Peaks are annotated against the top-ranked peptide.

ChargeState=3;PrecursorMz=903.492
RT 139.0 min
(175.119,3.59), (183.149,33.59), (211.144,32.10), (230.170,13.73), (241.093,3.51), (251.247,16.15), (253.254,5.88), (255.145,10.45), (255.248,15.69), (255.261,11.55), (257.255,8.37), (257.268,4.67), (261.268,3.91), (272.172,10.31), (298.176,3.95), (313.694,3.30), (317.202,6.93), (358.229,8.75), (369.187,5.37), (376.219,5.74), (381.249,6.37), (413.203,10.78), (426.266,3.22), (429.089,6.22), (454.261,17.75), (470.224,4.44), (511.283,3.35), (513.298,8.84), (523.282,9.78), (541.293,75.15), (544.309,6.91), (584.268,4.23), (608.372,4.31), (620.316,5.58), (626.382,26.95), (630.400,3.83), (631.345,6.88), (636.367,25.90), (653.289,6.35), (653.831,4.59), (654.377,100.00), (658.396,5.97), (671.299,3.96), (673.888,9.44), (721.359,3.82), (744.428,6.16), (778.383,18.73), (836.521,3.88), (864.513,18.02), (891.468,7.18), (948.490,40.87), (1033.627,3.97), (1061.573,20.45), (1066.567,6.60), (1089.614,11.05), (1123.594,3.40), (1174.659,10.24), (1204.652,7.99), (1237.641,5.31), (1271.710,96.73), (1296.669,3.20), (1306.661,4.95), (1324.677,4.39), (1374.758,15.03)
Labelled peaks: [(175.119, "y1 +R"), (272.172, "y2 +P"), (620.316, "y5 +YAN"), (721.359, "y6 +T"), (778.383, "y7 +G"), (891.468, "y8 +L"), (948.490, "y9 +G"), (1061.573, "y10 +I"), (1174.659, "y11 +L"), (1271.710, "y12 +P"), (317.202, "b1 +(tmt)-S"), (454.261, "b2 +H"), (541.293, "b3 +S"), (654.377, "b4 +I"), (376.219, "b5++ +P"), (864.513, "b6 +L"), (1066.567, "b8 +SD"), (1123.594, "b9 +G"), (1237.641, "b10 +N"), (1324.677, "b11 +S"), (255.145, "y2-NH3"), (369.187, "y3-NH3"), (523.282, "b3-H2O"), (1306.661, "b11-H2O"), (653.831, "b11-H2O++"), (426.266, "a2"), (513.298, "a3"), (626.382, "a4"), (836.521, "a6"), (1296.669, "a11"), (183.149, "internal IP-CO"), (211.144, "internal IP"), (298.176, "internal SIP"), (381.249, "internal PLIG"), (413.203, "internal PLSD"), (470.224, "internal PLSDG"), (584.268, "internal PLSDGN"), (230.170, "tag ion")]
Sequences that fit:
1. (tmt)-SHSIPLSDGNSIPLIGLGTYANPR 0.99
Calculated monoisotopic mass: 2707.4496 Da
Bonds covered: 20 of 23
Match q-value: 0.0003
Protein match: Aldo-keto reductase family 1 member D1 (A0A3Q2CBN5)
Order taken from the database: S7-D8, Y20-N22

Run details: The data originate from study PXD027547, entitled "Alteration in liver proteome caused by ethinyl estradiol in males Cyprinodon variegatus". Species of origin: Cyprinodon variegatus. The sample: run type: fraction series; material: liver; sex: male; TMT mix: 5 ethinyl estradiol 100 ng/L pools and 5 solvent control (DMSO) pools; time: 7 days exposure. Protein digestion was performed with trypsin. MS instrument: LTQ Orbitrap Elite.